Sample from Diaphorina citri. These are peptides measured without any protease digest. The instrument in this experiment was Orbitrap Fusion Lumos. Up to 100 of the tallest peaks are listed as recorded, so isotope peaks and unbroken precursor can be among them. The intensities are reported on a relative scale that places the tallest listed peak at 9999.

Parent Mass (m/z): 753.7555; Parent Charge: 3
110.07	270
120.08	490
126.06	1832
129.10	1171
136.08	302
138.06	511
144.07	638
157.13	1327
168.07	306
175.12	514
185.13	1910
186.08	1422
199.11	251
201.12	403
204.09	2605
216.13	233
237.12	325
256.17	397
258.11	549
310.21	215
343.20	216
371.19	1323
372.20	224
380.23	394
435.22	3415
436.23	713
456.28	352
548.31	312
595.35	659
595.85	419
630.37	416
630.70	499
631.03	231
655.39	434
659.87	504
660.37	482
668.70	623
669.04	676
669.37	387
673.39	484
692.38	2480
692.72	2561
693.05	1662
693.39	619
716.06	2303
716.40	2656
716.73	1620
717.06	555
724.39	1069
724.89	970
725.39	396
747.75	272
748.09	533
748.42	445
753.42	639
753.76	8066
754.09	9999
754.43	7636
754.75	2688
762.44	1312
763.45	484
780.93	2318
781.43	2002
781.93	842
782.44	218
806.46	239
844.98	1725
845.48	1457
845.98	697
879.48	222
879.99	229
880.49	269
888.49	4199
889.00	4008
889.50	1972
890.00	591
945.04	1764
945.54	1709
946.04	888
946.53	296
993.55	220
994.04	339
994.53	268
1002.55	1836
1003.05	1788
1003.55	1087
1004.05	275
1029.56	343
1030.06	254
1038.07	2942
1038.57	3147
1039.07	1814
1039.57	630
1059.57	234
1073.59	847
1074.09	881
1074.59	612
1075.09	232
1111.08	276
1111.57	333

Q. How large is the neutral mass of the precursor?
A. Neutral mass = 3 × (m/z − 1.00728) = 2258.245 Da.

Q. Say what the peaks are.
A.
mz,ion
175.12,y1
595.35,y10^2
659.87,y11^2
724.39,y12^2
780.93,y13^2
844.98,y14^2
888.49,y15^2
945.04,y16^2
1002.55,y17^2
668.70,y17^3
1038.07,y18^2
692.38,y18^3
1073.59,y19^2
716.06,y19^3
185.13,b2
256.17,b3
371.19,b4
993.55,b18^2
1059.57,y9-17
879.48,y15-18^2
994.04,y17-17^2
1029.56,y18-17^2
157.13,a2
343.20,a4
747.75,parent-18^3
753.76,parent^3
201.12,int(LS)
216.13,int(SK)
258.11,int(AAD)
136.08,Imm-Y
372.20,b4+i
595.85,y10^2+i
660.37,y11^2+i
669.04,y17^3+i
669.37,y17^3+2i
692.72,y18^3+i
693.05,y18^3+2i
693.39,y18^3+3i
716.40,y19^3+i
716.73,y19^3+2i
717.06,y19^3+3i
724.89,y12^2+i
725.39,y12^2+2i
748.09,parent-18^3+i
748.42,parent-18^3+2i
754.09,parent^3+i
754.43,parent^3+2i
781.43,y13^2+i
781.93,y13^2+2i
782.44,y13^2+3i
845.48,y14^2+i
845.98,y14^2+2i
879.99,y15-18^2+i
880.49,y15-18^2+2i
889.00,y15^2+i
889.50,y15^2+2i
890.00,y15^2+3i
945.54,y16^2+i
946.04,y16^2+2i
994.53,y17-17^2+i
1003.05,y17^2+i
1003.55,y17^2+2i
1004.05,y17^2+3i
1030.06,y18-17^2+i
1038.57,y18^2+i
1039.07,y18^2+2i
1039.57,y18^2+3i
1074.09,y19^2+i
1074.59,y19^2+2i
1075.09,y19^2+3i

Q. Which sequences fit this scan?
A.
* LAADLSKLEEIAGRYNLQVR (0.99)